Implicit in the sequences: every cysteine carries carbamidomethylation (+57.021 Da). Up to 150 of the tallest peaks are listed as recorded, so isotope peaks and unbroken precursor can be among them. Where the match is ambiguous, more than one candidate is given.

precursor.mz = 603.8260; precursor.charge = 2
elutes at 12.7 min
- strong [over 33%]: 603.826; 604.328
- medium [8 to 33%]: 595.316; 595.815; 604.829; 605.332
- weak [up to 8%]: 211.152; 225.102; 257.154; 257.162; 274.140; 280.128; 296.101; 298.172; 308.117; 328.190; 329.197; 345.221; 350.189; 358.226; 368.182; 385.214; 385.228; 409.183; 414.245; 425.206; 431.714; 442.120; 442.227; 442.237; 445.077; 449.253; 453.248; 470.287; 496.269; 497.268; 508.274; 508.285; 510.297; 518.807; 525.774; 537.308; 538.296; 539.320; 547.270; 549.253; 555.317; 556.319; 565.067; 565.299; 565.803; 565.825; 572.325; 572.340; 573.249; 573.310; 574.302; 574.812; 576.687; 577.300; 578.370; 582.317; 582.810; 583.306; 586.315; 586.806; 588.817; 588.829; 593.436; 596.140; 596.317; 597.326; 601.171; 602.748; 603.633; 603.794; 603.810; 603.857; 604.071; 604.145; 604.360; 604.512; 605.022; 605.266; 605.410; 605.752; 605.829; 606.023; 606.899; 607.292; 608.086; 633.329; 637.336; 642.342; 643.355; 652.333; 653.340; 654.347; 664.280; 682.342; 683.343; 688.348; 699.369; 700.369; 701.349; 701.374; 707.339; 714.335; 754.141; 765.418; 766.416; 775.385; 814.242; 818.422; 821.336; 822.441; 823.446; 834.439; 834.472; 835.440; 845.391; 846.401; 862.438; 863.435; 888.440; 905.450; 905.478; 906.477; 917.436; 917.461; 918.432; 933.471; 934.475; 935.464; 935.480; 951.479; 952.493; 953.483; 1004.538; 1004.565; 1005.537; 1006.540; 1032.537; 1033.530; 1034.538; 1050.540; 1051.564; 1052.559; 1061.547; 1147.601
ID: RVEGLSGYAVR [99%]
Elemental formula: C52H87N17O16; Share of listed intensity explained: 54%; Cleavages seen: 10 of 10; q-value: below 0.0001; Observed mass: 1205.637 Da; Order not shown by the fragments: none
Peak assignments: 345.221 y3, 508.285 y4, 565.299 y5, 652.333 y6, 765.418 y7, 822.441 y8, 951.479 y9, 1050.540 y10, 525.774 y10++, 385.214 b3, 442.237 b4, 555.317 b5, 642.342 b6, 699.369 b7, 350.189 b7++, 862.438 b8, 431.714 b8++, 933.471 b9, 1032.537 b10, 257.162 y2-NH3, 328.190 y3-NH3, 368.182 b3-NH3, 425.206 b4-NH3, 537.308 b5-H2O, 538.296 b5-NH3, 682.342 b7-NH3, 845.391 b8-NH3, 414.245 a4, 834.439 a8, 905.478 a9, 1004.538 a10, 595.316 p-NH3++, 603.826 p++, 556.319 b5 13C, 595.815 p-NH3++ 13C, 596.317 p-NH3++ 13C2, 653.340 y6 13C, 683.343 b7-NH3 13C, 700.369 b7 13C, 701.374 b7 13C2, 823.446 y8 13C, 835.440 a8 13C, 846.401 b8-NH3 13C, 863.435 b8 13C, 906.477 a9 13C, 934.475 b9 13C, 935.480 b9 13C2, 1005.537 a10 13C, 1006.540 a10 13C2

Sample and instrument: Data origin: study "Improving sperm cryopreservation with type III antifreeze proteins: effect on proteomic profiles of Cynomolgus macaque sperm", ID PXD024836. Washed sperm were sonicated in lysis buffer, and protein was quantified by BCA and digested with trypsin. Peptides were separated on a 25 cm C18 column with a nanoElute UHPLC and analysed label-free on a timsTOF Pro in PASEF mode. The proteins had been digested by trypsin. Mass spectrometer: timsTOF Pro.